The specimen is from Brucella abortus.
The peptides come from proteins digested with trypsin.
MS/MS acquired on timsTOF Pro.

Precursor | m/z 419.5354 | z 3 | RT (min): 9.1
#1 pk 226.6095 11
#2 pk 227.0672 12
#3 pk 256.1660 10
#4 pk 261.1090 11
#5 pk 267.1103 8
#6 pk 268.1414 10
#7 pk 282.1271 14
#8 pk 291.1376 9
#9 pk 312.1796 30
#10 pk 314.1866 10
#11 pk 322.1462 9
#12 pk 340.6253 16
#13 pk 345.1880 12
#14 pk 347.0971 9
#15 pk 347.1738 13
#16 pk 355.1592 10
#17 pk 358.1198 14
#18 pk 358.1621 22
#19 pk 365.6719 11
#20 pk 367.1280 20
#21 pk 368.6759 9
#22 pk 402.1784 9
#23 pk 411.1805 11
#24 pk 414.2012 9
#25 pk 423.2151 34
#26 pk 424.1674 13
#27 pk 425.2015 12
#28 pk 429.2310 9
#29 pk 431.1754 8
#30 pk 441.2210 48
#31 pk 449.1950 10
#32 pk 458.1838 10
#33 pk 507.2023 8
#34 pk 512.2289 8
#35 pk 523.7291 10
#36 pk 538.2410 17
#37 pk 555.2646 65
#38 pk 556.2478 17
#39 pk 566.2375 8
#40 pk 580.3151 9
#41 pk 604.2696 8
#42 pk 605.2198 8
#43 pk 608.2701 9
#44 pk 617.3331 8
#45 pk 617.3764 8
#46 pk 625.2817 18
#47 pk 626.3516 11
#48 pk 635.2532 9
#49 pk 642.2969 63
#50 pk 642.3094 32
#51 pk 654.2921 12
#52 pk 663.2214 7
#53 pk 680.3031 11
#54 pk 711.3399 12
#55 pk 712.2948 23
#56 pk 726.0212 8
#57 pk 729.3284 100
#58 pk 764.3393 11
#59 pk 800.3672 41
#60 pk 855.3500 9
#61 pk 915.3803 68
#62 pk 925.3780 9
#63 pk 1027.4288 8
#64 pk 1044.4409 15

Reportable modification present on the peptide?
Modifications to report: none.

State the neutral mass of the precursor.
The expression (m/z − 1.00728) × 3 evaluates to 1255.584 Da.

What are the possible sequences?
1) VLEDASSNEHR - 99%

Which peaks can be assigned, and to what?
312.18 y2, 441.22 y3, 555.26 y4, 642.30 y5, 729.33 y6, 800.37 y7, 1044.44 y9, 423.22 y3-H2O, 538.24 y4-NH3, 449.20 y8-H2O^2, 267.11 int. EH, 358.16 int. LED

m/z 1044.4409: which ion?
The peak at m/z 1044.4409 is assigned to y9, which represents the last 9 residues (EDASSNEHR), charge 1+.

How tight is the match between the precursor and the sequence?
From the calculated m/z, 419.5337, an error of +4.0 ppm follows.

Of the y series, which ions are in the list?
y2, y3, y4, y5, y6, y7 and y9.

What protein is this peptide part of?
ATP synthase epsilon chain (atpC, Q57B89), residues 105 to 115.